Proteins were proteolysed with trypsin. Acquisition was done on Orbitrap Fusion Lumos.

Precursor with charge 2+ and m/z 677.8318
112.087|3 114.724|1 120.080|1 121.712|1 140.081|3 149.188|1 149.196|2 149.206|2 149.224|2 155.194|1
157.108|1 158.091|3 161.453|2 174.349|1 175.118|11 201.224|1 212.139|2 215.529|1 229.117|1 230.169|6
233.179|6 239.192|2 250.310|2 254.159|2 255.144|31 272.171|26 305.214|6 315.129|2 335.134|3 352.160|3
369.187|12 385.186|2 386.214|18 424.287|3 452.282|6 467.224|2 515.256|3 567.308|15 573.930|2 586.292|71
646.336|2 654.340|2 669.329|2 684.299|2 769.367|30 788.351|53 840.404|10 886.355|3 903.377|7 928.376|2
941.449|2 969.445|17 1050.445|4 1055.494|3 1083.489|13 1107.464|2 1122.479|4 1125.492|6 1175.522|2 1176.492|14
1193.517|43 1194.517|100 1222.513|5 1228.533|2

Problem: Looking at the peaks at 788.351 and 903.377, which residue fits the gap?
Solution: That is a gap of 115.026, so it matches aspartate (D) (residue mass 115.027).

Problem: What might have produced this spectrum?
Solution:
- [+304.2071]-FDSDAENPR, probability 99%

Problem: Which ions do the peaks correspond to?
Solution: 586.292 -> y5, 788.351 -> y7, 255.144 -> y2-NH3, 769.367 -> b4, 272.171 -> y2, 386.214 -> y3, 969.445 -> b6, 567.308 -> b2, 1083.489 -> b7, 369.187 -> y3-NH3, 175.118 -> y1, 840.404 -> b5, 903.377 -> y8, 305.214 -> whole tag, 452.282 -> b1, 886.355 -> y8-NH3, 424.287 -> a1, 158.091 -> y1-NH3, 515.256 -> y4, 1055.494 -> a7, 112.087 -> imm(R-NH3), 941.449 -> a6, 654.340 -> b3, 315.129 -> internal AEN, 684.299 -> y6-NH3, 254.159 -> y2-H2O, 120.080 -> imm(F), 157.108 -> y1-H2O

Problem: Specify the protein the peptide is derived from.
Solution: H-2 class I histocompatibility antigen, D-B alpha chain (H2-D1, P01899), residues 60 to 68 (other genes whose proteins hold it: 28).

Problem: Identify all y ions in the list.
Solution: y1, y2, y3, y4, y5, y7 and y8.

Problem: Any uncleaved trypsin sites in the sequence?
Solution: The peptide contains none.